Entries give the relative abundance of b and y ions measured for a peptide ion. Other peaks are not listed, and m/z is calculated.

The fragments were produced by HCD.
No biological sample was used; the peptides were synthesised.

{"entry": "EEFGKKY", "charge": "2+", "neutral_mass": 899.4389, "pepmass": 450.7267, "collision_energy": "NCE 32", "mz": [182.081,248.150,259.092,310.176,321.684,360.190,438.271,495.293,642.361,719.372,771.404], "rel_int": [62,10,47,96,70,20,16,88,100,62,11], "label": ["y1","y4++","b2","y2","y5++","b6++","y3","y4","y5","b6","y6"]}

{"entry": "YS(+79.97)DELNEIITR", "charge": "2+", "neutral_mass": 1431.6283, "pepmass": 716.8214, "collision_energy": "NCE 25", "mz": [175.119,276.167,331.069,389.251,502.335,575.138,631.377,745.420,858.504,987.547,1102.574], "rel_int": [23,35,17,57,30,20,41,100,54,19,20], "label": ["y1","y2","b2","y3","y4","b4","y5","y6","y7","y8","y9"]}

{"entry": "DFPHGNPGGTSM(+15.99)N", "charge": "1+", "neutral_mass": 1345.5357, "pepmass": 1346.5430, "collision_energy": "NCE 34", "mz": [263.103,280.096,360.155,367.128,497.214,554.236,668.279,679.272,765.331,822.353,850.336,1067.454,1084.448], "rel_int": [7,6,6,9,23,31,72,100,5,5,6,9,7], "label": ["b2","y2","b3","y3","b4","b5","b6","y7","b7","b8","y9","b11","y11"]}

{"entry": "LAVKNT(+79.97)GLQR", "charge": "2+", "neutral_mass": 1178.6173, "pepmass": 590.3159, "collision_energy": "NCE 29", "mz": [175.119,185.128,284.197,303.178,412.292,448.721,473.283,498.255,526.335,533.774,654.297,707.349,768.340,896.435,995.503], "rel_int": [40,57,16,15,6,64,77,100,12,48,7,4,39,43,26], "label": ["y1","b2","b3","y2","b4","y7++","y4","y8++","b5","y9++","y5","b6","y6","y7","y8"]}

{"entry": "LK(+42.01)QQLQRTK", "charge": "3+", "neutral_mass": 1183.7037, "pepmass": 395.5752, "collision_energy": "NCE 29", "mz": [147.113,248.160,284.197,323.206,404.262,412.255,451.264,532.320,536.317,540.314,645.404,773.463,901.521], "rel_int": [42,11,64,11,100,22,31,80,93,17,43,45,5], "label": ["y1","y2","b2","y5++","y3","b3","y7++","y4","y8++","b4","y5","y6","y7"]}

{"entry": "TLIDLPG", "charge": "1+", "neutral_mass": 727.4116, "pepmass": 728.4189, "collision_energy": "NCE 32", "mz": [173.092,215.139,286.176,328.223,443.250,556.334], "rel_int": [52,80,11,13,100,9], "label": ["y2","b2","y3","b3","b4","b5"]}

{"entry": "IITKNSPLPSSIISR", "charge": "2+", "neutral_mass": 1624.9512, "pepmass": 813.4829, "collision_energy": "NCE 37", "mz": [175.119,227.175,262.151,328.223,375.235,570.361,575.351,662.383,700.399,759.436,872.520,969.573,1056.605,1170.648,1298.743,1399.790], "rel_int": [27,35,6,4,4,6,5,5,11,62,10,100,59,73,8,13], "label": ["y1","b2","y2","b3","y3","b5","y5","y6","y13++","y7","y8","y9","y10","y11","y12","y13"]}

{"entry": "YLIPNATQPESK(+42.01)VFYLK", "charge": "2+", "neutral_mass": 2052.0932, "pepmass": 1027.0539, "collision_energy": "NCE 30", "mz": [147.113,277.155,390.239,672.372,832.438,839.503,888.980,901.478,926.535,1055.577,1152.630,1280.688,1381.736,1452.773,1663.869], "rel_int": [3,100,8,7,43,5,11,8,9,2,86,7,13,6,19], "label": ["y1","b2","b3","b6","y14++","y6","y15++","b8","y7","y8","y9","y10","y11","y12","y14"]}

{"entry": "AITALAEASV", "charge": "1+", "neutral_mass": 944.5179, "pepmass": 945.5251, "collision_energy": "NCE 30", "mz": [185.128,286.176,357.213,470.297,541.334,670.377,741.414], "rel_int": [17,43,100,40,26,21,11], "label": ["b2","b3","b4","b5","b6","b7","b8"]}